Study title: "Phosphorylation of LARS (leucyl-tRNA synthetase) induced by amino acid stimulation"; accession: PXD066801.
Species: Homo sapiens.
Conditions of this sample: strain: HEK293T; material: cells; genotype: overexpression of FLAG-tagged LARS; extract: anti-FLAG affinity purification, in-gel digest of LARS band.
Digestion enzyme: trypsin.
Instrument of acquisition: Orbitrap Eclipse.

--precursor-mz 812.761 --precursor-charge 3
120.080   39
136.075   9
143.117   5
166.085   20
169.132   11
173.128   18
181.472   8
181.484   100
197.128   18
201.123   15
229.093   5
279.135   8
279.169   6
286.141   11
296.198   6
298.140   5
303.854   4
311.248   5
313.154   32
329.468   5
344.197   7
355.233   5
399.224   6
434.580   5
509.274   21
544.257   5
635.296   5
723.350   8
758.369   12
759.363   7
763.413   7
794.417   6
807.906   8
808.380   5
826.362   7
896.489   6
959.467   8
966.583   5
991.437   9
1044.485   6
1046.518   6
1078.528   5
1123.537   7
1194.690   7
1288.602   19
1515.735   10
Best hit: SLAEDFAEQPIKDAVITVPVFF
Certainty: high
Alternatives: none close
Mods: none; Theoretical neutral mass: 2435.2624 Da; Explained intensity: 40%; Bond coverage: 7 of 21; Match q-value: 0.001; Protein match: Hypoxia up-regulated protein 1 (HYOU1, Q9Y4L1); Residues: 159-180; Species: Homo sapiens; Cleavage: one end was not made by the enzyme; Order not shown by the fragments: S1-L2, A3-Q9, P10-A14, I16-V18, P19-V20
Assigned peaks: imm. F 120.080, y1 166.085, a2 173.128, b2 201.123, int(DAV) 286.141, int(VPV) 296.198, y2 313.154, int(PVF) 344.197, int(DAVI) 399.224, y4 509.274, b14++ 758.369, b15++ 807.906, b9 991.437, b14 1515.735